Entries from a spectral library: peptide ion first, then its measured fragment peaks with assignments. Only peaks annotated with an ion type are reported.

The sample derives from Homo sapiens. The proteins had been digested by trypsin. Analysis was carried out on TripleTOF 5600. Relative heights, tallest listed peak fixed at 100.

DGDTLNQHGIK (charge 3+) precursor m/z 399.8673
84.081 (13) [imm. K-NH3]
86.096 (26) [imm. L/I]
88.040 (34) [a1]
130.087 (16) [y1-NH3]
145.062 (38) [a2]
147.112 (21) [y1]
173.057 (42) [b2]
187.145 (36) [int. TL-CO]
215.139 (16) [int. TL]
270.072 (14) [b3-H2O]
288.082 (26) [b3]
317.217 (21) [y3]
340.180 (13) [y6-NH3++]
348.696 (52) [y6++]
389.136 (14) [b4]
393.867 (23) [precursor-H2O+++]
405.242 (90) [y7++]
454.272 (19) [y4]
455.767 (94) [y8++]
504.273 (27) [y9-H2O++]
513.278 (100) [y9++]
541.783 (65) [y10++]
565.309 (13) [y5-NH3]
582.328 (16) [y5]
679.359 (19) [y6-NH3]
Probability correct: 99%